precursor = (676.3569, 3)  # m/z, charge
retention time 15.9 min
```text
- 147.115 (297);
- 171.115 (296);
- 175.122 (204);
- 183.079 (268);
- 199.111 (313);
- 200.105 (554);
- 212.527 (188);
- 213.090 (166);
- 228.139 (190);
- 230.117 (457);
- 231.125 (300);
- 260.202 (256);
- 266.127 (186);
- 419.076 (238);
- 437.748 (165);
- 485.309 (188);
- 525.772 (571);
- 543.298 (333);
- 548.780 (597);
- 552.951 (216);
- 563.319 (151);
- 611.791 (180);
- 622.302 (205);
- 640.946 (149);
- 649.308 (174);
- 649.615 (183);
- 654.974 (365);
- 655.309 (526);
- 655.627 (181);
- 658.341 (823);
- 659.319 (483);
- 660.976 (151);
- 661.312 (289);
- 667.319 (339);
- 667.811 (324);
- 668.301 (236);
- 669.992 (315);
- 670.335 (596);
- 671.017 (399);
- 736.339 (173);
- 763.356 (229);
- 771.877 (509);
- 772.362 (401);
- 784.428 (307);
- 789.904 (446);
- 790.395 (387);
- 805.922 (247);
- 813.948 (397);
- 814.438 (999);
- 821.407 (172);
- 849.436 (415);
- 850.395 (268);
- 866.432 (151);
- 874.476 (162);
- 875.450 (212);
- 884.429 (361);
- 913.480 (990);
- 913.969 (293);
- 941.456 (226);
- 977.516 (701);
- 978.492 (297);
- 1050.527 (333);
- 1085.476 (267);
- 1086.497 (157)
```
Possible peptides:
  RTYEEGLKHEANNPQLK: high
Molecular formula: C87H139N27O29
Theoretical neutral mass: 2026.0232 Da
Intensity explained: 31%
Cleavages seen: 7 of 16
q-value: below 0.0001
Protein: Stress-induced-phosphoprotein 1 (STIP1, P31948)
Protein positions: 93-109
Organism: Homo sapiens
Measured neutral mass: 2026.049 Da
Residues whose order the peaks leave open: R1-G6, L7-K8, A11-N13, P14-Q15
Fragment assignments: 147.115 is y1 | 260.202 is y2 | 485.309 is y4 | 525.772 is y9 2+ | 548.780 is b9-H2O 2+ | 622.302 is b10 2+ | 649.308 is b11-NH3 2+ | 670.335 is parent-H2O 3+ | 736.339 is b6 | 763.356 is b13-NH3 2+ | 771.877 is b13 2+ | 784.428 is y7 | 884.429 is b15 2+ | 913.480 is y8 | 977.516 is b8 | 1050.527 is y9

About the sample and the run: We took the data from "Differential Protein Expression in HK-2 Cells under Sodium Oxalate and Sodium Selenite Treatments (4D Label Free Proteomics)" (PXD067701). Species of origin: Homo sapiens. Urea lysis, FASP trypsin digestion; nanoLC (EASY nLC 1200, 30 cm C18, 150 min gradient) on Q Exactive HF-X, data-dependent acquisition, HCD top 60. Recorded for this sample: strain: HK-2; material: cells. Proteins were cut into peptides with trypsin. Fragmented by HCD.